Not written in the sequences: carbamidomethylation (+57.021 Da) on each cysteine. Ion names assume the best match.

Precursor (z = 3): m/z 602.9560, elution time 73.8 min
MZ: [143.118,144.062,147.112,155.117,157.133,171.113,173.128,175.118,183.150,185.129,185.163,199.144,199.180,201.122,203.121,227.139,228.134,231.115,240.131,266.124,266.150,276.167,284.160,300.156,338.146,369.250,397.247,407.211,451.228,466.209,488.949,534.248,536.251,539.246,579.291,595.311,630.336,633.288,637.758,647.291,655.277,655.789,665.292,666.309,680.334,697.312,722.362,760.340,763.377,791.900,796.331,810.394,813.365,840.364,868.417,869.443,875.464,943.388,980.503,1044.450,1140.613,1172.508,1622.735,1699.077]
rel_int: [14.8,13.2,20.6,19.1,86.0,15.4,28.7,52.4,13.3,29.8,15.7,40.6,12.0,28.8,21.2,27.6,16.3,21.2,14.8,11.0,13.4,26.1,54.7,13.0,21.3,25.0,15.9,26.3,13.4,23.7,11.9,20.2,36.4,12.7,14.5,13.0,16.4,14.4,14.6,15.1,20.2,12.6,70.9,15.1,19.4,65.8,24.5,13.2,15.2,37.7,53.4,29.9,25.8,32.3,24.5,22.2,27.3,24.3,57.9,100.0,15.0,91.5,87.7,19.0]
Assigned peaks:
157.133	a_2
175.118	y_1
185.129	b_2
266.124	int HQ
276.167	y_2
338.146	int AEH
369.250	b_4
407.211	y_3
451.228	int IAEH
536.251	y_4
665.292	y_5
796.331	y_6
868.417	y_14^2
1044.450	y_8
1172.508	y_9
1622.735	y_13
Proposed peptides:
* ALIAEHQTFMEEMTR (confident)
PTMs: none
Bonds covered: 11 of 14
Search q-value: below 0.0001
Observed mass: 1805.846 Da

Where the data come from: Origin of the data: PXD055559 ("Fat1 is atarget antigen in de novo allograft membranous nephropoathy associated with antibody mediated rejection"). The sample was taken from Homo sapiens. Sample conditions: material: kidney allograft glomeruli (laser-microdissected, FFPE). Digestion was done with trypsin. Instrument: Q Exactive.